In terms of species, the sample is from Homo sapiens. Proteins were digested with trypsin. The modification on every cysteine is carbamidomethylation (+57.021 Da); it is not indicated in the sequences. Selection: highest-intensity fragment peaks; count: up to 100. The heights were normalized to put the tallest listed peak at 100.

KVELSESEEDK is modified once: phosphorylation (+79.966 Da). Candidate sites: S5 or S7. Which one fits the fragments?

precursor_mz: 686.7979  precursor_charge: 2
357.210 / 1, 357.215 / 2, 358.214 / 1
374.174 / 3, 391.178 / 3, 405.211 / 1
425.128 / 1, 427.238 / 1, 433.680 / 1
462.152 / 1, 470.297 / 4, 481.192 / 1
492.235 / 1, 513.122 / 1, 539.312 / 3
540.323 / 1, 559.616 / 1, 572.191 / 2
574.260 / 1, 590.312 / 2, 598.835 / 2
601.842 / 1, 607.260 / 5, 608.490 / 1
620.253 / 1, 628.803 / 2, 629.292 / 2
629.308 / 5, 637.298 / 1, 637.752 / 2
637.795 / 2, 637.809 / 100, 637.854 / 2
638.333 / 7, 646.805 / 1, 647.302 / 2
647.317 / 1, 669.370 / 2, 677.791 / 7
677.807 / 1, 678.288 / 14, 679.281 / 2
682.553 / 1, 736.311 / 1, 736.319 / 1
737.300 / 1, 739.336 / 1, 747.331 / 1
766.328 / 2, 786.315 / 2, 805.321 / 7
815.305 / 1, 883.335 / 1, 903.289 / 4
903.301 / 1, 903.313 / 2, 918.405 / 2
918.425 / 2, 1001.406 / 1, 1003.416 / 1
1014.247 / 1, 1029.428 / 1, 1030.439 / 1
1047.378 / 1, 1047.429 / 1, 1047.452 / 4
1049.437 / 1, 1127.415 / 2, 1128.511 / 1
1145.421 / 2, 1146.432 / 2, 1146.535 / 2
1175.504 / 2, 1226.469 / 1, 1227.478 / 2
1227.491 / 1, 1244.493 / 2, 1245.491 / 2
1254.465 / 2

The modification resides on S5; written in full, KVELS[Phospho]ESEEDK. ion(s): y5 at 607.260, b5 at 637.298 and b6 at 766.328 | fits: S5 | does not fit: S7.

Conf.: 99%
Annotated peaks:
637.809: p-H3PO4 2+
678.288: p-NH3 2+
677.791: p-H2O 2+
805.321: y7-H3PO4
607.260: y5
470.297: b4
1047.452: y9-H3PO4
391.178: y3
539.312: b5-H3PO4
918.405: y8-H3PO4
1146.432: y9 isotope
1227.478: y10-NH3
1145.421: y9
1127.415: y9-H2O
1245.491: y10 isotope
1146.535: y10-H3PO4
1244.493: y10
357.215: b3
766.328: b6
1226.469: b10
637.298: b5
903.301: y7
513.122: internal-S[Phospho]ESE
736.311: y6
1128.511: b10-H3PO4